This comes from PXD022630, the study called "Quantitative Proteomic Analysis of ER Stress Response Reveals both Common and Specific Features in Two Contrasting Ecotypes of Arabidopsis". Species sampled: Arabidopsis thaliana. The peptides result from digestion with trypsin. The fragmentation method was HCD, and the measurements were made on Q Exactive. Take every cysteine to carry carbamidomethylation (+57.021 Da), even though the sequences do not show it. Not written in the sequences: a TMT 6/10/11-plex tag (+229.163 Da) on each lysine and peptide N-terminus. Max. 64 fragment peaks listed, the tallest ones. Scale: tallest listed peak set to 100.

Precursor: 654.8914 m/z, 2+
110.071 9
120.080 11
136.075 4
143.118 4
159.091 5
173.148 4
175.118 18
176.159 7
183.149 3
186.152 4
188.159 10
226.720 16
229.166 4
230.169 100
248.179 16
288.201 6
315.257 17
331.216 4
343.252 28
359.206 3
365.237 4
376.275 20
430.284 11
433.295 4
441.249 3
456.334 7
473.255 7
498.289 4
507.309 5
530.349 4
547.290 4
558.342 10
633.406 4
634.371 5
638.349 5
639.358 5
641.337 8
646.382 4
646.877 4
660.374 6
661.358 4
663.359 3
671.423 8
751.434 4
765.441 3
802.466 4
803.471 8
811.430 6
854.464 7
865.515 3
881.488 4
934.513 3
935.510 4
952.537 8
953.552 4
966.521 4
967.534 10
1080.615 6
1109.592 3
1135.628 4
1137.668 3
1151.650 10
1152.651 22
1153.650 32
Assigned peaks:
- 376.275: y1
- 507.309: y2
- 638.349: y3
- 751.434: y4
- 966.521: y6
- 343.252: b1
- 430.284: b2
- 558.342: b3
- 671.423: b4
- 802.466: b5
- 315.257: a1
- 530.349: a3
- 646.382: parent-NH3(2+)
- 230.169: cleaved tag
- 646.877: parent-NH3(2+) 13C
Rank 1: LSQLMMK - high
Chemical formula: C52[13C]8H107N11[15N]2O14S2; Theoretical neutral mass: 1307.7711 Da; Share of listed intensity explained: 40%; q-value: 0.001; Measured neutral mass: 1307.768 Da